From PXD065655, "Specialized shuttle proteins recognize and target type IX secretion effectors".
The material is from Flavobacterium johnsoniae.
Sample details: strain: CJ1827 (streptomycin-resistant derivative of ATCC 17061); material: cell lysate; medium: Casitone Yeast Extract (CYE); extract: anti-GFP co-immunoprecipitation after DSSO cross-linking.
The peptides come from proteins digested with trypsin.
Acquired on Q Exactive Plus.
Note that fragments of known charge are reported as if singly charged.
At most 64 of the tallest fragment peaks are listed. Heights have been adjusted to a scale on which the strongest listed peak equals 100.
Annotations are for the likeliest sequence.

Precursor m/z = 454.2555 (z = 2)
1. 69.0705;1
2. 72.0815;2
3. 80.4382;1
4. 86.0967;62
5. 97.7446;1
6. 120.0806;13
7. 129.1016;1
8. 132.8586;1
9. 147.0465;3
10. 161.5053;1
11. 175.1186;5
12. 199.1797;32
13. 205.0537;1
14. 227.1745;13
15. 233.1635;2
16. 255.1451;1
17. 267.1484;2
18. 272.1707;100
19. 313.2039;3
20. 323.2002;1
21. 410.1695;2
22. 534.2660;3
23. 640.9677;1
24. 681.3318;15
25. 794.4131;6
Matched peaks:
mz,ion
175.12,y(1)
272.17,y(2)
534.27,y(4)
681.33,y(5)
794.41,y(6)
227.17,b(2)
255.15,y(2)-NH3
199.18,a(2)
410.17,FFD internal
86.10,immonium L/I
120.08,immonium F
Top candidate: ILFFDPR
Est. probability: 0.99
Monoisotopic mass: 906.4963 Da
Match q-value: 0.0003
Organism: Flavobacterium johnsoniae
Order not fixed by the main ion series: F4-D5